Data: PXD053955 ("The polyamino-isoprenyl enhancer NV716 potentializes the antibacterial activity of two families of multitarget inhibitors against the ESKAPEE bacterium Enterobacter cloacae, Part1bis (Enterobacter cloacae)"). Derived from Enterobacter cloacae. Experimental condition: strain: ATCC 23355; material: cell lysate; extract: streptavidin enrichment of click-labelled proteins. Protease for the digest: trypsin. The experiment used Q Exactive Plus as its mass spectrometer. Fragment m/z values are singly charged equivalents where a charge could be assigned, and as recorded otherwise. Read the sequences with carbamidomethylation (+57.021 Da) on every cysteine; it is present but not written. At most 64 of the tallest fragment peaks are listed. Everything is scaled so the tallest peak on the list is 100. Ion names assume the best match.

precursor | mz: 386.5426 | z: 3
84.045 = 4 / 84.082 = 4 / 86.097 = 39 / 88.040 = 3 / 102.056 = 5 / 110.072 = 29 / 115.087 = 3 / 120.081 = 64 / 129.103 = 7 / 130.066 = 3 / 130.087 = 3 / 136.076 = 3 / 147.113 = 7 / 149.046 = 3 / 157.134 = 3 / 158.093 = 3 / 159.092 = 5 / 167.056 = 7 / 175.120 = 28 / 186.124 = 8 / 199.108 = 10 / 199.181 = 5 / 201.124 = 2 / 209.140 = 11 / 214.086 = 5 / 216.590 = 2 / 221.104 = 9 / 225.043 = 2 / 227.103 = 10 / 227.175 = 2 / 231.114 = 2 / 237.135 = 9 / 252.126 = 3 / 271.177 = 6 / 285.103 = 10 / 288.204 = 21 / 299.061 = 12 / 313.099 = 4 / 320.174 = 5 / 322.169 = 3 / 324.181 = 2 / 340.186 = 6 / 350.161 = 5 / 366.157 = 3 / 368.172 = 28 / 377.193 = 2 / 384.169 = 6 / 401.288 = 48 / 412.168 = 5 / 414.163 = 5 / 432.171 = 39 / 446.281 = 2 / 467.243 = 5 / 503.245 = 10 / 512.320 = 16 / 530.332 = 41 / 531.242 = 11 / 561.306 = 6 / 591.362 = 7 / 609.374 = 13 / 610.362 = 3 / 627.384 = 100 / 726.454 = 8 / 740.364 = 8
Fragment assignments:
175.12 → y(1) +R
288.20 → y(2) +I
401.29 → y(3) +L
530.33 → y(4) +E
627.38 → y(5) +P
726.45 → y(6) +V
432.17 → b(3) +FM[Oxidation]H
216.59 → b(3)(2+)
531.24 → b(4) +V
158.09 → y(1)-NH3
271.18 → y(2)-NH3
512.32 → y(4)-H2O
609.37 → y(5)-H2O
610.36 → y(5)-NH3
231.11 → b(2)-CH4SO
368.17 → b(3)-CH4SO
414.16 → b(3)-H2O
467.24 → b(4)-CH4SO
503.25 → a(4)
199.11 → int PE-CO
199.18 → int LI-CO
209.14 → int HV-CO
227.10 → int PE
227.18 → int LI
237.14 → int HV
285.10 → int M[Oxidation]H
340.19 → int PEL
384.17 → int M[Oxidation]HV
84.05 → immonium E-H2O
86.10 → immonium L/I
102.06 → immonium E
110.07 → immonium H
120.08 → immonium F
Sequence: FM[Oxidation]HVPELIR
How sure: 98%
PTMs: oxidation on M2
Precursor mass error: -0.3 ppm
Precursor neutral mass: 1156.606 Da